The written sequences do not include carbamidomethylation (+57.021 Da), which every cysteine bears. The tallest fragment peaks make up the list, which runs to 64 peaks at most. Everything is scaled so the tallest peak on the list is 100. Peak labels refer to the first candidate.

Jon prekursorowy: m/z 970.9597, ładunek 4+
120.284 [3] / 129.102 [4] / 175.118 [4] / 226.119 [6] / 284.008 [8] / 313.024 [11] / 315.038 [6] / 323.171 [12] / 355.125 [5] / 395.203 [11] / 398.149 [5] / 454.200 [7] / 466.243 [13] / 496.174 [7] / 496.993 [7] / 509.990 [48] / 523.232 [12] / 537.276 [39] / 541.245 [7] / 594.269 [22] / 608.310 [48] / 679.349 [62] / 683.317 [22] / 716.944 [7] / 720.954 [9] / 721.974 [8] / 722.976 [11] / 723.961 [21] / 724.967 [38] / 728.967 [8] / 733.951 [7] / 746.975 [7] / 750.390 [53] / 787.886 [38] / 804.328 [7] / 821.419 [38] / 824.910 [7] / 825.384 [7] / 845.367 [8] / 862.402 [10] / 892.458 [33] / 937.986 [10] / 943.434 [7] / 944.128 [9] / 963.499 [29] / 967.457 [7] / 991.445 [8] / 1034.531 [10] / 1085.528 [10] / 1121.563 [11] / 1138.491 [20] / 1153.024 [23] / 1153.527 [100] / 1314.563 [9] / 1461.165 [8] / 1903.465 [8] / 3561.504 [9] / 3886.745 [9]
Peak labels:
1153.53: b22 2+
679.35: y7
750.39: y8
608.31: y6
537.28: y5
787.89: y17 2+
821.42: y9
892.46: y10
963.50: y11
466.24: y4
323.17: internal PPQ
395.20: y3
1121.56: y13
1034.53: y12
541.25: internal PPQMS
226.12: internal PQ
398.15: internal HEM
175.12: y1
Proposed sequence: MSHHEMNGSLTSPGAYAGLHNIPPQMSAAAAAAAAAYGR isolated at M+1 0.90
PTMs: none
Molecular formula: C165H255N51O52S3
Calculated monoisotopic mass: 3878.8039 Da
Precursor neutral mass: 3879.810 Da (M+1 peak)
Order not fixed by the main ion series: M1-I22, P23-M26, Y37-G38

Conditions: Sample source (organism): Homo sapiens. These are HCD spectra.